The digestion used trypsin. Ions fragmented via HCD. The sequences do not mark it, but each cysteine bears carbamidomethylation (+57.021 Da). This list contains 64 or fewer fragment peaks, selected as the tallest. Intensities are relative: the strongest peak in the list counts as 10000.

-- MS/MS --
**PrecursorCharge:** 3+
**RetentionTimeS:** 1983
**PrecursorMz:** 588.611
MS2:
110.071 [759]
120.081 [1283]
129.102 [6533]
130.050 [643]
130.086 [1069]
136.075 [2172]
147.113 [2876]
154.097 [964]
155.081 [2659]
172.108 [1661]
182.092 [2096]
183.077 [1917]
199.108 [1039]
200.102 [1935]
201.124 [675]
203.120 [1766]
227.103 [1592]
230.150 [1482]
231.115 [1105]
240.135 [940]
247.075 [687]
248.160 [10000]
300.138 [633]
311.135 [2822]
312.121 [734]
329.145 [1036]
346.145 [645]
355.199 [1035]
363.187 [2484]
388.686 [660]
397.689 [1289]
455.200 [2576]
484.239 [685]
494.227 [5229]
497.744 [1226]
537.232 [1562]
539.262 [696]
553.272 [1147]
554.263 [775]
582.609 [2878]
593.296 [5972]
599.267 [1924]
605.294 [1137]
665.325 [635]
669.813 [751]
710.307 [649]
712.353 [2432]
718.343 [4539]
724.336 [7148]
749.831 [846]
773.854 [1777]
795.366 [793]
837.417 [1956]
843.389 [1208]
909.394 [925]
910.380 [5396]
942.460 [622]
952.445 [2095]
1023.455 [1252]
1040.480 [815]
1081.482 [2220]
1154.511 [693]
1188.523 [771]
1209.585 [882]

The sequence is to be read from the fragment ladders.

In neutral form, the 3+ precursor at m/z 588.611 has a mass of 1762.811 Da.

y series, C-terminal residue first, counted from water plus a proton (19.018):
y1 147.113: +128.095 = K
y2 248.160: +101.047 = T
y3 363.187: +115.027 = D
y4 494.227: +131.040 = M
y5 593.296: +99.069 = V
y6 724.336: +131.040 = M
y7 837.417: +113.081 = L/I
y8 952.445: +115.028 = D
y9 1081.482: +129.037 = E
y10 1209.585: +128.103 = K
MH+ exceeds the last y ion by 554.23, corresponding to an open gap

The b ions, taken from the N-terminus, build up from a proton (1.007):
b2 200.102: +199.095 = maybe A + Q; order not shown
b3 329.145: +129.043 = E
b? 1040.480: +711.335 = an open gap

b 329.145 plus y 1209.585 differs from the neutral mass plus two protons by 226.10 = maybe E + P; order not shown

That gives [gap 199.095]E[gap 226.10]KEDLMVMDTK; these steps do not settle the rest. Read L as L or I.

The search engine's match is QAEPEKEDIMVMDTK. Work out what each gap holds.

QA weighs 199.096, for the gap of 199.095.
PE weighs 226.095, for the gap of 226.10.
The peptide's calculated mass is 1762.812 Da.

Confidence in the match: confident
Explained peaks: y1-H2O 129.102, y1-NH3 130.086, y1 147.113, a2 172.108, b2-H2O 182.092, b2-NH3 183.077, internal EP-CO 199.108, b2 200.102, internal MV-CO 203.120, internal EP 227.103, y2-H2O 230.150, internal MV 231.115, internal MD 247.075, y2 248.160, b3-H2O 311.135, b3-NH3 312.121, b3 329.145, internal VMD 346.145, internal PEK 355.199, y3 363.187, b7-H2O 2+ 397.689, b8-H2O 2+ 455.200, internal EPEK 484.239, y4 494.227, b5-H2O 537.232, p-H2O 3+ 582.609, y5 593.296, internal PEKED 599.267, y10 2+ 605.294, b6-H2O 665.325, y11 2+ 669.813, internal PEKEDI 712.353, y12 2+ 718.343, y6 724.336, b13-H2O 2+ 749.831, y13-H2O 2+ 773.854, y7 837.417, b8-H2O 909.394, b8-NH3 910.380, y8 952.445, b9-NH3 1023.455, b9 1040.480, y9 1081.482, b10-NH3 1154.511, y10 1209.585